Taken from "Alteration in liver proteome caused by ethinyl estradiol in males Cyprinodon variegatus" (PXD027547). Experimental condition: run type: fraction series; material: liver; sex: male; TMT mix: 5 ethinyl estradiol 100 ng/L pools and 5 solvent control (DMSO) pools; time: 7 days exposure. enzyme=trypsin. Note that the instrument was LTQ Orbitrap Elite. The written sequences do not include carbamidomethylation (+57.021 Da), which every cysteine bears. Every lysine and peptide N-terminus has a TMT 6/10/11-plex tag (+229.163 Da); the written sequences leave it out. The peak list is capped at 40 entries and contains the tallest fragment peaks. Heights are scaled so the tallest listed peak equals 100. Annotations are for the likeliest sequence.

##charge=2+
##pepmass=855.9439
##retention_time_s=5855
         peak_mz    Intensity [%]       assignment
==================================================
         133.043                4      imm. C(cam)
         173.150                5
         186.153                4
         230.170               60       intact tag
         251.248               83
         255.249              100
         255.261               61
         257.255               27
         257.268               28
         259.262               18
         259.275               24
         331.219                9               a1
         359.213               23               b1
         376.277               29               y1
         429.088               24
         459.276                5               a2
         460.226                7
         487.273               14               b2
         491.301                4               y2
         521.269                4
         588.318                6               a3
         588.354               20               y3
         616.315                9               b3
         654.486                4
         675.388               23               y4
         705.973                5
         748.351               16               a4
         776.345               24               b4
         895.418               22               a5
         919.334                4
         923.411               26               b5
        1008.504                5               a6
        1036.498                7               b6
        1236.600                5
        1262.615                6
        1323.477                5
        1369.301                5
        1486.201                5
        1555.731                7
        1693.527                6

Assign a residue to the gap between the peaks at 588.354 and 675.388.
The gap comes to 87.034. The residue that fits is serine (S), residue mass 87.032.

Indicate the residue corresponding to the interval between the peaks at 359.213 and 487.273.
The spacing comes out at 128.060. That corresponds to glutamine (Q), residue mass 128.059.

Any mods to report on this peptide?
None.

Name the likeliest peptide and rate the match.
EQECFISPDK
Match confidence: 99%

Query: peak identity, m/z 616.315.
Ion b3 is the peak at m/z 616.315: the first 3 residues (EQE), charge 1+.

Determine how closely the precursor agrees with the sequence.
m/z (calc) = 855.9423; error = +1.9 ppm.

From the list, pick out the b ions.
b1, b2, b3, b4, b5 and b6.